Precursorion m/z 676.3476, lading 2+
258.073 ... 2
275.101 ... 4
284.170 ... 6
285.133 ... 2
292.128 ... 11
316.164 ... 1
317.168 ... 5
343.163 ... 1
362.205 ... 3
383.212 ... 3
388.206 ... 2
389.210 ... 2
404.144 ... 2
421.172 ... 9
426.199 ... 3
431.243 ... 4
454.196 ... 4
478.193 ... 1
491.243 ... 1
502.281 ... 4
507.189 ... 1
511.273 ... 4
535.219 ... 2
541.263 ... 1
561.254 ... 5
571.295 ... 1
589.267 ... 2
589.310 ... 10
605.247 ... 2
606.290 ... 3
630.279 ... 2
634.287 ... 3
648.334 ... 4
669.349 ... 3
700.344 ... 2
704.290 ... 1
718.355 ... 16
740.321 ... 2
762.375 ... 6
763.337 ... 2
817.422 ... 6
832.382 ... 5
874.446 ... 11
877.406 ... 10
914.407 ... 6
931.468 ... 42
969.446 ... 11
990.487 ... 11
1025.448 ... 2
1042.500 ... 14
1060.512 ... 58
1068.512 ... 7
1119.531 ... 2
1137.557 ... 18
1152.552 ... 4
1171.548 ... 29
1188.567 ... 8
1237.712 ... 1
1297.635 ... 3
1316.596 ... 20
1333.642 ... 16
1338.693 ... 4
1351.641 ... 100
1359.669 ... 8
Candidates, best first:
1. TLFLDNHQAHR - 0.90
Modified residues: none
Chemical formula: C59H90N20O17
Calculated mass: 1350.6793 Da
Precursor mass error: +1.0 ppm
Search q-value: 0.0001
Order taken from the database: T1-L2, A9-R11
Annotation: 362.205 (b3) | 383.212 (y3) | 511.273 (y4) | 648.334 (y5) | 762.375 (y6) | 877.406 (y7) | 990.487 (y8) | 1119.531 (y9-H2O) | 1137.557 (y9)

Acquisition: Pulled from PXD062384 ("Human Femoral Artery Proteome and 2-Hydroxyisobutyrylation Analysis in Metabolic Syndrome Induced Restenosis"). The analysed material came from Homo sapiens. The study examines how metabolic syndrome relates to restenosis after stenting in peripheral arterial disease, profiling the proteome and lysine 2-hydroxyisobutyrylation (Khib) in human femoral artery tissue. Whole-proteome and Khib-modified peptide analyses were performed on restenotic vessels from patients with and without metabolic syndrome. The digest was prepared with trypsin. Acquired on timsTOF Pro. Fragment m/z values are singly charged equivalents where a charge could be assigned, and as recorded otherwise.